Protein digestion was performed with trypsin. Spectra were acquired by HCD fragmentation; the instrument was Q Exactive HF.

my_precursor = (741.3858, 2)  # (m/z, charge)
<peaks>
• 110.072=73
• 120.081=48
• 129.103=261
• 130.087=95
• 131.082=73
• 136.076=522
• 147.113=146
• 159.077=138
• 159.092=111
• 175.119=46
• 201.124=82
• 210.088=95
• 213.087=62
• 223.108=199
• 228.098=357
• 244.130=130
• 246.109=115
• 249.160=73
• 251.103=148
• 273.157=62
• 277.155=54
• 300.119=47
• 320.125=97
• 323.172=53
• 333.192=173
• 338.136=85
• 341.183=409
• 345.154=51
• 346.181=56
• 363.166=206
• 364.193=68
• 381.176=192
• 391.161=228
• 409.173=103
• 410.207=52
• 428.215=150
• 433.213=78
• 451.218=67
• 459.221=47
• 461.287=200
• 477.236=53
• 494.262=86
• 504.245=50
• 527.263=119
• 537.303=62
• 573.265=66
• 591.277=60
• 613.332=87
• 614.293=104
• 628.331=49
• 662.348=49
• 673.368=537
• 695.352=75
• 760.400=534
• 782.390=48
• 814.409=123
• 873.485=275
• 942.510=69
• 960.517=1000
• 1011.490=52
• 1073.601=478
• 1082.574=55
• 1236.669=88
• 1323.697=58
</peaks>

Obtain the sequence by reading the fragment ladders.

The precursor's neutral mass is 1480.757 Da, given m/z 741.3858 and charge 2+.

y ions read from the C-terminal end; the starting point is water plus a proton (19.018):
y1 147.113: +128.095 = K
y2 333.192: +186.079 = W
y3 461.287: +128.095 = K
y5 673.368: +212.081 = maybe D + P; order not shown
y6 760.400: +87.032 = S
y7 873.485: +113.085 = L/I
y8 960.517: +87.032 = S
y9 1073.601: +113.084 = L/I
y10 1236.669: +163.068 = Y
y11 1323.697: +87.028 = S
The whole peptide (MH+) lies 158.07 above the last y ion, matching maybe A + S, or G + T; order not shown

b series from the N-terminal end, starting value H+ (1.007):
b2 159.077: +158.070 = maybe A + S, or G + T; order not shown
b3 246.109: +87.032 = S
b4 409.173: +163.064 = Y

From these steps alone: <gap 158.070>SYLSLS<gap 212.081>KWK. Read L as L or I.

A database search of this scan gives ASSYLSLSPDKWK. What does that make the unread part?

AS accounts for the 158.070 gap (calc. 158.069).
PD accounts for the 212.081 gap (calc. 212.080).
Whole peptide: calculated 1480.756 Da, measured 1480.757.

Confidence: 99%
Peak labels:
| m/z | ion |
|---|---|
| 147.113 | y_1 |
| 333.192 | y_2 |
| 461.287 | y_3 |
| 673.368 | y_5 |
| 760.400 | y_6 |
| 873.485 | y_7 |
| 960.517 | y_8 |
| 1073.601 | y_9 |
| 537.303 | y_9^2 |
| 1236.669 | y_10 |
| 1323.697 | y_11 |
| 662.348 | y_11^2 |
| 159.077 | b_2 |
| 246.109 | b_3 |
| 409.173 | b_4 |
| 129.103 | y_1-18 |
| 130.087 | y_1-17 |
| 942.510 | y_8-18 |
| 228.098 | b_3-18 |
| 391.161 | b_4-18 |
| 504.245 | b_5-18 |
| 591.277 | b_6-18 |
| 131.082 | a_2 |
| 381.176 | a_4 |
| 201.124 | int. LS |
| 213.087 | int. PD |
| 223.108 | int. SY-28 |
| 244.130 | int. DK |
| 249.160 | int. YL-28 |
| 251.103 | int. SY |
| 277.155 | int. YL |
| 300.119 | int. SPD |
| 320.125 | int. SSY-18 |
| 338.136 | int. SSY |
| 341.183 | int. PDK |
| 428.215 | int. SPDK |
| 451.218 | int. SSYL |
| 527.263 | int. PDKW |
| 136.076 | imm(Y) |
| 159.092 | imm(W) |